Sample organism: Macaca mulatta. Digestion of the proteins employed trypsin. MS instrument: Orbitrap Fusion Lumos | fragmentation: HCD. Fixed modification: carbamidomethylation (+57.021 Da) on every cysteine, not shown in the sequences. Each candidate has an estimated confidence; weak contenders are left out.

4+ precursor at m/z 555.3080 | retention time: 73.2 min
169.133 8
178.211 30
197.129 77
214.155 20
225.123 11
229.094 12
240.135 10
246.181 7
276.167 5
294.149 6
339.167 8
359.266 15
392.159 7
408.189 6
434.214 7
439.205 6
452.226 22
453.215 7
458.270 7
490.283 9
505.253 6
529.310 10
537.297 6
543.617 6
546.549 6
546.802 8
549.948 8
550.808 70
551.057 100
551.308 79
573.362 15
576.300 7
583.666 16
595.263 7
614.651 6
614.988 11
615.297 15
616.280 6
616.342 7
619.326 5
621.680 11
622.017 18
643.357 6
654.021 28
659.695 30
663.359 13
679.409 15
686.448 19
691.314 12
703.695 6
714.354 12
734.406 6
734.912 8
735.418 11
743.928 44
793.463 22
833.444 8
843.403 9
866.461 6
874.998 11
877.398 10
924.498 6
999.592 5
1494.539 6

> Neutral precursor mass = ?
It comes to 2217.203 Da, via (m/z − 1.00728) × 4.

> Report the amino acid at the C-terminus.
K, lysine.

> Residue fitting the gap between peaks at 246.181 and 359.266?
A gap of 113.085 fits leucine or isoleucine (L/I), residue mass 113.084.

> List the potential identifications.
QINNYVEKETQGKIVDLVK
Confidence: near certain

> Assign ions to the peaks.
  214.155 a2
  225.123 b2-17
  229.094 int(NN)
  246.181 y2
  339.167 b3-17
  359.266 y3
  392.159 int(NNY)
  452.226 b4-18
  453.215 b4-17
  529.310 y14^3
  550.808 p-18^4
  551.057 p-17^4
  551.308 p-17^4 isotope
  573.362 y5
  583.666 y15^3
  621.680 y16^3
  622.017 y16^3 isotope
  659.695 y17^3
  679.409 y12^2
  686.448 y6
  714.354 b6-18
  735.418 y13-17^2
  743.928 y13^2
  793.463 y14^2
  843.403 b7-18
  874.998 y15^2

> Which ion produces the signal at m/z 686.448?
m/z 686.448 is identified as y6, representing the last 6 residues (IVDLVK), charge 1+.

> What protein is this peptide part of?
Alpha-1-antitrypsin (SERPINA1, F6U0C8), residues 220 to 238 (not unique: other genes encoding it, 1).

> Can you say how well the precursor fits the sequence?
Compared with the calculated m/z (555.3074), the error amounts to +1.1 ppm.